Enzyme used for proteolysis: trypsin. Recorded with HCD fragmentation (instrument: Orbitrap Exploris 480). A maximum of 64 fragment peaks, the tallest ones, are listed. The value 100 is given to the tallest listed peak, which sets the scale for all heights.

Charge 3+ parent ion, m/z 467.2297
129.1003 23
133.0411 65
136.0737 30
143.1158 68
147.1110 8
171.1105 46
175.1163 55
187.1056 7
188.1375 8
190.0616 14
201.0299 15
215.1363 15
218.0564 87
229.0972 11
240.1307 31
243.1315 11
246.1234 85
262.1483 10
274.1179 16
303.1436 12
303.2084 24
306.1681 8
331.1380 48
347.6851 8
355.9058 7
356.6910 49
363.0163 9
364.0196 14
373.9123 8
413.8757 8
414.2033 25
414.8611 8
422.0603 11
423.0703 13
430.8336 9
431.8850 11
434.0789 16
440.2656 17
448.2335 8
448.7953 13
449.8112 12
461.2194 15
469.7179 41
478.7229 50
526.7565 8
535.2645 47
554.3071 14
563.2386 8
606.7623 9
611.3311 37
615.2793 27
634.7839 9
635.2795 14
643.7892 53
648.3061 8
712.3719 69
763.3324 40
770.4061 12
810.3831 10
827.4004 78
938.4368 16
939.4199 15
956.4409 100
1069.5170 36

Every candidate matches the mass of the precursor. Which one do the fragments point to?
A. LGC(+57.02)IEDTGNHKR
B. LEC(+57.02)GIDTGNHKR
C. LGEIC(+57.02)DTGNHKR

Answer A: LGC(+57.02)IEDTGNHKR.

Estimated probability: 99%
Peak assignments:
y1: 175.1163
y2: 303.2084
y3: 440.2656
y4: 554.3071
y5: 611.3311
y5²⁺: 306.1681
y6: 712.3719
y6²⁺: 356.6910
y7: 827.4004
y7²⁺: 414.2033
y8: 956.4409
y8²⁺: 478.7229
y9: 1069.5170
y9²⁺: 535.2645
y10²⁺: 615.2793
y11²⁺: 643.7892
b2: 171.1105
b3: 331.1380
y6-H2O²⁺: 347.6851
y8-H2O: 938.4368
y8-NH3: 939.4199
y8-H2O²⁺: 469.7179
y9-NH3²⁺: 526.7565
y10-NH3²⁺: 606.7623
y11-H2O²⁺: 634.7839
y11-NH3²⁺: 635.2795
a2: 143.1158
a3: 303.1436
precursor-H2O³⁺: 461.2194
internal GC(+57.02)-CO: 190.0616
internal IE-CO: 215.1363
internal GC(+57.02): 218.0564
internal IE: 243.1315
internal C(+57.02)I-CO: 246.1234
internal C(+57.02)I: 274.1179
immonium C(cam): 133.0411